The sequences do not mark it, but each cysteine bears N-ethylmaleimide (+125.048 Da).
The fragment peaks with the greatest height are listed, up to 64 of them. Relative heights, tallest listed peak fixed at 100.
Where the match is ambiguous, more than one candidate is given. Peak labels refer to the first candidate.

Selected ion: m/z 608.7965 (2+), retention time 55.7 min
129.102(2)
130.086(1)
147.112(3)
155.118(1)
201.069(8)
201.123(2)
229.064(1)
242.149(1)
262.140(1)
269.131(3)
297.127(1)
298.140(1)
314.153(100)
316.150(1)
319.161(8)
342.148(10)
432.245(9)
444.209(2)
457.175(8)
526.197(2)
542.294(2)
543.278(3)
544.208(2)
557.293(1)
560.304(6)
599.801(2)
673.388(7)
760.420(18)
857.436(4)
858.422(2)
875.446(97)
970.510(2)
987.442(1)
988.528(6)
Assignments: 147.112 is y1 +K, 262.140 is y2 +D, 319.161 is y3 +G, 432.245 is y4 +L, 560.304 is y5 +Q, 673.388 is y6 +L, 760.420 is y7 +S, 875.446 is y8 +D, 988.528 is y9 +I, 342.148 is b2 +CI, 457.175 is b3 +D, 544.208 is b4 +S, 129.102 is y1-H2O, 130.086 is y1-NH3, 542.294 is y5-H2O, 543.278 is y5-NH3, 857.436 is y8-H2O, 858.422 is y8-NH3, 526.197 is b4-H2O, 201.069 is a1, 314.153 is a2, 201.123 is internal SL, 242.149 is internal LQ, 298.140 is internal IDS-H2O, 316.150 is internal IDS, 444.209 is internal DSLQ
Shortlist:
  CIDSLQLGDK 99%
Calculated monoisotopic mass: 1215.5805 Da | Error: -1.7 ppm | Backbone bonds with an ion: 9 of 9 | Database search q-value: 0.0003 | Measured neutral mass: 1215.578 Da | Order not shown by the fragments: none

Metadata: Species in the dataset: Yarrowia lipolytica and Rhodotorula toruloides. Sample details: strain: IFO0880; material: cells; method: label-free data-dependent acquisition, Orbitrap Fusion Lumos. Proteolysis: trypsin. Fragmentation: HCD.